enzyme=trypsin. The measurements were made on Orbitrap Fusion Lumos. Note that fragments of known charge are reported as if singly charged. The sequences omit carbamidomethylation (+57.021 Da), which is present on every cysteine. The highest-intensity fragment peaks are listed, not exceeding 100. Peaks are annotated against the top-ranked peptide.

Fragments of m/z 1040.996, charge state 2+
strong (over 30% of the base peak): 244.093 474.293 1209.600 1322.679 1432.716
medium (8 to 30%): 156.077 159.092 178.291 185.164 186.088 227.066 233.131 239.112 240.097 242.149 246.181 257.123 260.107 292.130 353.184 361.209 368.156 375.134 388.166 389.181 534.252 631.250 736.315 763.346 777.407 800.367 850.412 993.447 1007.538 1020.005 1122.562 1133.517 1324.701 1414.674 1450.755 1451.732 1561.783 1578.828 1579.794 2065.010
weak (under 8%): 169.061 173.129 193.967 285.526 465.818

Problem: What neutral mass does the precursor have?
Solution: 2079.977 Da, obtained as 2 × (m/z − 1.00728).

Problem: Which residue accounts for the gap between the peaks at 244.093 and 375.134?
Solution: Here the gap is 131.041, a match for methionine (M) with its residue mass of 131.040.

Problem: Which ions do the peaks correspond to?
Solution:
m/z 246.181: y2+ +VK
m/z 361.209: y3+ +D
m/z 474.293: y4+ +L
m/z 1007.538: y8+
m/z 1122.562: y9+ +D
m/z 1209.600: y10+ +S
m/z 1322.679: y11+ +L
m/z 1450.755: y12+ +Q
m/z 244.093: b2+ +DQ
m/z 375.134: b3+ +M
m/z 631.250: b5+ +QQ
m/z 1561.783: y13-NH3+
m/z 227.066: b2-NH3+
m/z 242.149: int. QL
m/z 257.123: int. QQ
m/z 260.107: int. QM
m/z 388.166: int. QMQ

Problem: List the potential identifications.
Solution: DQMQQQLSDYEQLLDVK
Confidence: firm

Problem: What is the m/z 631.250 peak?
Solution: The peak at m/z 631.250 is assigned to b5+, which represents the first 5 residues (DQMQQ), charge 1+.